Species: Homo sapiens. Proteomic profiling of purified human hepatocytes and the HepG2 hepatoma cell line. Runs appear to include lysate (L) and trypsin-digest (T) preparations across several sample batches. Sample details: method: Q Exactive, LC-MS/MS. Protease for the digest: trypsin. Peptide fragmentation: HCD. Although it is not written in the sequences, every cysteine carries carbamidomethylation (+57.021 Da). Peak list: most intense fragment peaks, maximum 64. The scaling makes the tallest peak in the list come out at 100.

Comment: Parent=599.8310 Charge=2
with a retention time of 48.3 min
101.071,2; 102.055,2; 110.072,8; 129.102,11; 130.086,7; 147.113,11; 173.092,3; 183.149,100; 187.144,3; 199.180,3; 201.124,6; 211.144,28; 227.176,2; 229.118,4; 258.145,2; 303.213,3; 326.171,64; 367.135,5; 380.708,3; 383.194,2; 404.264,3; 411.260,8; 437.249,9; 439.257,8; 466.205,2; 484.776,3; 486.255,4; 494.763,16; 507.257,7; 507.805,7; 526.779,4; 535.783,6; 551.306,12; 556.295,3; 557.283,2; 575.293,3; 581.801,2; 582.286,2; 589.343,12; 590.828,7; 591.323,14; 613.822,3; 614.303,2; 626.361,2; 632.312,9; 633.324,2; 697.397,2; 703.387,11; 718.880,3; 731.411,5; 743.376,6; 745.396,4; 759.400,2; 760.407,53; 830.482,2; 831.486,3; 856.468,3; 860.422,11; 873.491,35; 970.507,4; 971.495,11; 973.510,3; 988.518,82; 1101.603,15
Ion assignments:
147.11 y1 +K
303.21 y2 +R
404.26 y3 +T
589.34 y5 +GQ
703.39 y6 +N
760.41 y7 +G
380.71 y7(2+)
873.49 y8 +L
437.25 y8(2+)
988.52 y9 +D
494.76 y9(2+)
1101.60 y10 +I
551.31 y10(2+)
211.14 b2 +PI
326.17 b3 +D
439.26 b4 +L
526.78 b10(2+)
129.10 y1-H2O
130.09 y1-NH3
743.38 y7-NH3
856.47 y8-NH3
970.51 y9-H2O
971.50 y9-NH3
486.26 y9-NH3(2+)
183.15 a2
411.26 a4
590.83 precursor-H2O(2+)
591.32 precursor-NH3(2+)
201.12 int. ID-CO
229.12 int. ID
101.07 Imm-Q
Top candidate: PIDLGNGQTRK
ID confidence: 99%
Modified residues: none; Chemical formula: C50H87N17O17; Calculated monoisotopic mass: 1197.6466 Da; Precursor error: +0.7 ppm; Intensity explained: 82%; Protein match: Fumarylacetoacetase (FAH, P16930); Residues: 372-382